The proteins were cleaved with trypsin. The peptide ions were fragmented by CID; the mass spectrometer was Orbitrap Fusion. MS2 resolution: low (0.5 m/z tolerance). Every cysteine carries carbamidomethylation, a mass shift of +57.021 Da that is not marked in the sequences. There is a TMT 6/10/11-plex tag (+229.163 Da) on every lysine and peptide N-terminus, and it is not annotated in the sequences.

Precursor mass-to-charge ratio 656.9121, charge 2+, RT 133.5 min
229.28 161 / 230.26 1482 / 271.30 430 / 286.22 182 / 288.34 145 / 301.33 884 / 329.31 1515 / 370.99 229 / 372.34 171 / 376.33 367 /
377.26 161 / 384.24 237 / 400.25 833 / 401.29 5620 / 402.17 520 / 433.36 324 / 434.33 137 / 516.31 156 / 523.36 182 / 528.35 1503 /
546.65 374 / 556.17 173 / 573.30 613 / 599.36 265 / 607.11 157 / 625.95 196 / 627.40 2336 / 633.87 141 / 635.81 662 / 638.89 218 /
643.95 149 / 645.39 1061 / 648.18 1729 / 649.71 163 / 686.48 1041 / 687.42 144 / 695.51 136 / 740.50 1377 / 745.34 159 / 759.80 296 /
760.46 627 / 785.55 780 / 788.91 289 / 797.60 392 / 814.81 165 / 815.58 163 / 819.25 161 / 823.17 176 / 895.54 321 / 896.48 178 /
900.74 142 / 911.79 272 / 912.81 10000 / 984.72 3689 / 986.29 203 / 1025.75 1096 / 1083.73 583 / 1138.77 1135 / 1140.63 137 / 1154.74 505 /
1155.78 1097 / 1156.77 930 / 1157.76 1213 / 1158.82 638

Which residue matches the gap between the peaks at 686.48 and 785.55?
The residue matching the gap of 99.07 is valine (V), residue mass 99.07.

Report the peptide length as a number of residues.
Residues: 10.

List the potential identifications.
VAQVLGDILR (prob. 99%)

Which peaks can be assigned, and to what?
912.81: b7, 401.29: y3, 984.72: y9, 627.40: b4, 648.18: parent-H2O 2+, 329.31: b1, 528.35: b3, 740.50: b5, 1138.77: b9, 1025.75: b8, 686.48: y6, 301.33: a1, 400.25: b2, 785.55: y7, 573.30: y5, 402.17: y3 isotope, 271.30: y2-NH3, 797.60: b6, 599.36: a4, 687.42: y6 isotope